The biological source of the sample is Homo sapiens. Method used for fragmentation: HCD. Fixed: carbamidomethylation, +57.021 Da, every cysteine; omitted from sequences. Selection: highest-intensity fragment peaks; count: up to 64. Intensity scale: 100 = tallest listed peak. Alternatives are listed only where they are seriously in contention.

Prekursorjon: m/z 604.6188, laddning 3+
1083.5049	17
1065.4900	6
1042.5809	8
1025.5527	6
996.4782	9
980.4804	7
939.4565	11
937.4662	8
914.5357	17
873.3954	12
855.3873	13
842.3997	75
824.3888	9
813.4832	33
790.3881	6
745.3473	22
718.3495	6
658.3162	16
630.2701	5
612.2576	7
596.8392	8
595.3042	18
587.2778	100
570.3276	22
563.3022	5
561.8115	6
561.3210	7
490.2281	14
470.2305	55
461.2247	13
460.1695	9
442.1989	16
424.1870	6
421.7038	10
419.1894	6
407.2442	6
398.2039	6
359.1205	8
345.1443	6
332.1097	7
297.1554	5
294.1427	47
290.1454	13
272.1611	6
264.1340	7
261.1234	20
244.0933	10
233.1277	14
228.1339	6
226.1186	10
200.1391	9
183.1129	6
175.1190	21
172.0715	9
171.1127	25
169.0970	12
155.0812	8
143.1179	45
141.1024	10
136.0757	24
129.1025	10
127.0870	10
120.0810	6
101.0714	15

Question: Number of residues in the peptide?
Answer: The peptide is 18 residues long.

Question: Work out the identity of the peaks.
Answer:
175.12,y1
290.15,y2
419.19,y3
490.23,y4
587.28,y5
294.14,y5 2+
658.32,y6
745.35,y7
842.40,y8
421.70,y8 2+
939.46,y9
470.23,y9 2+
996.48,y10
1083.50,y11
171.11,b2
272.16,b3
630.27,b6
873.40,b9
824.39,y8-H2O
461.22,y9-H2O 2+
1065.49,y11-H2O
612.26,b6-H2O
855.39,b9-H2O
143.12,a2
127.09,int(GP-CO)
141.10,int(AP-CO)
155.08,int(GP)
169.10,int(AP)
200.14,int(QV-CO)
228.13,int(QV)
244.09,int(DQ)
332.11,int(TDD)
359.12,int(DDQ)
460.17,int(TDDQ)
101.07,Imm-Q

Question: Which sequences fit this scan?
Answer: GLTDDQVSGPPSAPAEDR - 99%

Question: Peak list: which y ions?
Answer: y1, y2, y3, y4, y5, y6, y7, y8, y9, y10 and y11.